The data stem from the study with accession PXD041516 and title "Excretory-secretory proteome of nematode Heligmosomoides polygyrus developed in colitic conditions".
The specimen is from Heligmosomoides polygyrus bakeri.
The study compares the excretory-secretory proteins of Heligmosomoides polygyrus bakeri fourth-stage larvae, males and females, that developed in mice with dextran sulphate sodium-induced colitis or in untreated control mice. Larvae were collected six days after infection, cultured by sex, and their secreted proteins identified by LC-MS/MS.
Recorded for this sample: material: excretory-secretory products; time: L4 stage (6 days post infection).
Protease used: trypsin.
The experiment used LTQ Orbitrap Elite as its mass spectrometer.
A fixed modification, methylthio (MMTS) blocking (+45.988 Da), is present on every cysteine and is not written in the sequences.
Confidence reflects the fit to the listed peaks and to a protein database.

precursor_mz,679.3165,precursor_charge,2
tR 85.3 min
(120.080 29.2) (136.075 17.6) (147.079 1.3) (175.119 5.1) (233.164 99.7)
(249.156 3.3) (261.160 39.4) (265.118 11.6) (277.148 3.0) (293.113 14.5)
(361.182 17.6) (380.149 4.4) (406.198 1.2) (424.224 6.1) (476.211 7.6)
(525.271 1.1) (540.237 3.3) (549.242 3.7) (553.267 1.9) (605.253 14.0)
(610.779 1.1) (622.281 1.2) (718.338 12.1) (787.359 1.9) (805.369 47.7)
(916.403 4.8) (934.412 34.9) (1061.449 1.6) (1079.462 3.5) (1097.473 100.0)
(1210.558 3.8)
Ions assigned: y1 = 175.119, y3 = 361.182, y4 = 476.211, y5 = 605.253, y6 = 718.338, y7 = 805.369, y8 = 934.412, y9 = 1097.473, y9^2+ = 549.242, y10 = 1210.558, b2 = 261.160, b3 = 424.224, b4 = 553.267, y7-H2O = 787.359, y8-H2O = 916.403, y9-H2O = 1079.462, y9-H2O^2+ = 540.237, a2 = 233.164, a4 = 525.271, internal-YE-CO = 265.118, internal-YE = 293.113, internal-IYE = 406.198, immonium F = 120.080, immonium Y = 136.075
Peptide candidates:
1. FIYESLEDGER	99%
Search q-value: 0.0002; Source protein: Oncosphere protein (HPBE_LOCUS290, A0A183F2E3); Position in protein: 90-100; Measured neutral mass: 1356.618 Da; Cleavage: one end was not made by the enzyme